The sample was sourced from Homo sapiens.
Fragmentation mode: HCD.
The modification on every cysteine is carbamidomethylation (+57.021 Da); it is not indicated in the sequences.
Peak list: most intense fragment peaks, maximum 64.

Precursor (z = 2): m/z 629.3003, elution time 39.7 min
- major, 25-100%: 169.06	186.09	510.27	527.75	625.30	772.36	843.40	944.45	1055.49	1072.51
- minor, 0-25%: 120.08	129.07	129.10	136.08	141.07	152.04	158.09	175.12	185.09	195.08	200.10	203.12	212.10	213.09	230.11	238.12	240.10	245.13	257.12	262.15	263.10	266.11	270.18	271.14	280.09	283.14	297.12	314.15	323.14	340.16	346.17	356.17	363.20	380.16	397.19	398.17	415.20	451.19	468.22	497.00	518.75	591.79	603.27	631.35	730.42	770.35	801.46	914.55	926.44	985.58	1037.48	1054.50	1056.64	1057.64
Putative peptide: GQQTAFDFTSR (very high)
Elemental formula: C54H80N16O19
Monoisotopic mass: 1256.5786 Da
Precursor mass error: +5.9 ppm
Share of listed intensity explained: 78%
Assigned peaks:
mz,ion
944.45,y8
772.36,y6
843.40,y7
510.27,y4
625.30,y5
186.09,b2
1072.51,y9
169.06,b2-17
527.75,y9-18(2+)
1055.49,y9-17
1054.50,y9-18
363.20,y3
120.08,immonium F
297.12,b3-17
175.12,y1
212.10,internal QT-18
314.15,b3
230.11,internal QT
262.15,y2
468.22,b5-18
158.09,a2
415.20,b4
257.12,internal QQ
926.44,y8-18
397.19,b4-18
591.79,y10-18(2+)
263.10,internal FD
398.17,b4-17
346.17,y3-17
245.13,y2-17